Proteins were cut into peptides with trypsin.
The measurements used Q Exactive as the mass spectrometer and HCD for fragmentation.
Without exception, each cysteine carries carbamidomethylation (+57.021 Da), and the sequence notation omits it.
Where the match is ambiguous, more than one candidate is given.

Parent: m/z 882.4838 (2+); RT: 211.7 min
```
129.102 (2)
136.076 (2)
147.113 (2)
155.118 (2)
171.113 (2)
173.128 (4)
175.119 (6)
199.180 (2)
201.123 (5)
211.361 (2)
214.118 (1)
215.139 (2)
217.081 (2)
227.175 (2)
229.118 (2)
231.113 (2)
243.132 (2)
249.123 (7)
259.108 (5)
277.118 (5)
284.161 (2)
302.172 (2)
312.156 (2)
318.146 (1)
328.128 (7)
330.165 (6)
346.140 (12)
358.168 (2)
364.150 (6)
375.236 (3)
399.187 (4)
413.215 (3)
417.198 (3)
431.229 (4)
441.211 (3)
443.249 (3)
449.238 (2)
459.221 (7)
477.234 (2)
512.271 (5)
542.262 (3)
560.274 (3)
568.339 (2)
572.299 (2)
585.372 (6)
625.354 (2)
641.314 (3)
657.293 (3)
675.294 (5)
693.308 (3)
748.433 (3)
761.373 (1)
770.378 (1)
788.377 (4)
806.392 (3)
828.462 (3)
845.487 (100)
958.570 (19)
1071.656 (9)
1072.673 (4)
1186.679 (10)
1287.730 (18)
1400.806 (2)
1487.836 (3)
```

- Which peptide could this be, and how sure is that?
  EFSITDLIPYPISLR
Est. probability: 0.99

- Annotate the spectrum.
  Imm-Y 136.076
internal SI-CO 173.128
y1 175.119
internal LI-CO 199.180
internal SI 201.123
internal IT 215.139
internal TD 217.081
internal LI 227.175
internal DL 229.118
a2 249.123
b2-H2O 259.108
b2 277.118
internal SIT-H2O 284.161
internal SIT 302.172
internal ITD-H2O 312.156
internal ITD 330.165
b3-H2O 346.140
b3 364.150
y3 375.236
internal SITD 417.198
internal ITDL 443.249
a4 449.238
b4-H2O 459.221
b4 477.234
b5-H2O 560.274
y5-NH3 568.339
y5 585.372
b6-H2O 675.294
b6 693.308
y6 748.433
b7-H2O 788.377
b7 806.392
y7-NH3 828.462
y7 845.487
y8 958.570
y9 1071.656
y10 1186.679
y11 1287.730
y12 1400.806
y13 1487.836